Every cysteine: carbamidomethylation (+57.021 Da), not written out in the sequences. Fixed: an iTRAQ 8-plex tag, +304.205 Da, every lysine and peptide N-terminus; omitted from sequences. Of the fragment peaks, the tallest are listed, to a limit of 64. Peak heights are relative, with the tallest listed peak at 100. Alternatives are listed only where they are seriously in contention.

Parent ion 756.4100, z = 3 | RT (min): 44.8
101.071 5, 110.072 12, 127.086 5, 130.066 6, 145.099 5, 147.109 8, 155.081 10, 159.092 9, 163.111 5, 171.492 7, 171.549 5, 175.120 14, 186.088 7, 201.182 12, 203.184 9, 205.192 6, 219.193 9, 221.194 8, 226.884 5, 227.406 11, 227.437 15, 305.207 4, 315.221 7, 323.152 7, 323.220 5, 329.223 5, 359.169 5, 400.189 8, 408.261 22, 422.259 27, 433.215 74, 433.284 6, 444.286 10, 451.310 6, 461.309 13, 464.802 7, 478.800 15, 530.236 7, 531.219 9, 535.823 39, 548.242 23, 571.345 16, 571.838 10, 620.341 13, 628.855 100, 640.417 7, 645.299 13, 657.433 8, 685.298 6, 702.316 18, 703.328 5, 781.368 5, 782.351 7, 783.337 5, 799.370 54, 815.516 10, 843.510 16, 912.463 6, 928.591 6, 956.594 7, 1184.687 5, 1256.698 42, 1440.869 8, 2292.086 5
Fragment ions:
628.855: b8++
433.215: y4+
799.370: y8+
1256.698: b8+
535.823: b6++
422.259: b4++
548.242: y5+
702.316: y7+
843.510: b4+
571.345: b7++
478.800: b5++
175.120: y1+
461.309: b1+
620.341: b8-NH3++
645.299: y6+
815.516: a4+
155.081: int PG
159.092: W immonium
531.219: y5-NH3+
400.189: y8++
657.433: b3+
782.351: y8-NH3+
186.088: int NA
323.152: y6++
530.236: y5-H2O+
640.417: b3-NH3+
956.594: b5+
912.463: y9+
685.298: y7-NH3+
359.169: y3-NH3+
781.368: y8-H2O+
329.223: b3++
127.086: int PG-CO
What it could be:
1) RPVWINADVLPGPN(deam)GNSR 0.99
Modifications: deamidation on N14
Mass error: -1.9 ppm
Explained intensity: 72%
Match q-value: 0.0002
Neutral mass: 2266.208 Da
Order not fixed by the main ion series: P2-V3, G15-S17

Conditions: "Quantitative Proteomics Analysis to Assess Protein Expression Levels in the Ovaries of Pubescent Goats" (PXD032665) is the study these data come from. Sample origin: Capra hircus. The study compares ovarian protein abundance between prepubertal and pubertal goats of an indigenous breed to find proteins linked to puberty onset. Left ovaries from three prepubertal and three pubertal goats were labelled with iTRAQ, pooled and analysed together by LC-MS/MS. Conditions of this sample: strain: Anhui white goat; material: ovary; itraq mix: prepubertal and pubertal ovaries. The digesting enzyme was trypsin. The instrument used was Q Exactive HF.